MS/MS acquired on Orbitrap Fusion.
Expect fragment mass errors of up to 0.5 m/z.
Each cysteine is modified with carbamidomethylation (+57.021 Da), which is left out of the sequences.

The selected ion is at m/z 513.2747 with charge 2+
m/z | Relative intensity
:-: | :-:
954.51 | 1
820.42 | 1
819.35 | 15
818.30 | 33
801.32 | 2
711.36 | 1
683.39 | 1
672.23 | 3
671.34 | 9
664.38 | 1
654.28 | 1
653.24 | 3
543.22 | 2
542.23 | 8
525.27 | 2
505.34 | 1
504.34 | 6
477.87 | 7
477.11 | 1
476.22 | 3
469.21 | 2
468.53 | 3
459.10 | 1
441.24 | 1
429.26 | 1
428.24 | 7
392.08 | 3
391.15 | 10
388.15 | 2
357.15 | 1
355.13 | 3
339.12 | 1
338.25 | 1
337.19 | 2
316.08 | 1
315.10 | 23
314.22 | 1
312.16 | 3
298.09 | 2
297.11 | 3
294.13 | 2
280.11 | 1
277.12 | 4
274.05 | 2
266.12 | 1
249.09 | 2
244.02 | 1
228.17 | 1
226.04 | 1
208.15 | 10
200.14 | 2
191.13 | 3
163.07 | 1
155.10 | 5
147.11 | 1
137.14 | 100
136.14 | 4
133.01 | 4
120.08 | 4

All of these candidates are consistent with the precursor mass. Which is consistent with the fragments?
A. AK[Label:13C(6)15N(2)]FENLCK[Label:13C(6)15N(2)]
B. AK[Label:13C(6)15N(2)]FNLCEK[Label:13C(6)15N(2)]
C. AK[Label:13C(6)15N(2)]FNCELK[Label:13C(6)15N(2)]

A, that is, AK[Label:13C(6)15N(2)]FENLCK[Label:13C(6)15N(2)].

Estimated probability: 99%
Peak annotations: {"155.10": "y1", "315.10": "y2", "428.24": "y3", "542.23": "y4", "671.34": "y5", "818.30": "y6", "477.87": "y7++", "208.15": "b2", "355.13": "b3", "137.14": "y1-H2O", "297.11": "y2-H2O", "653.24": "y5-H2O", "191.13": "b2-NH3", "337.19": "b3-H2O", "504.34": "precursor-H2O++", "120.08": "F immonium", "429.26": "y3 13C", "543.22": "y4 13C", "672.23": "y5 13C", "819.35": "y6 13C"}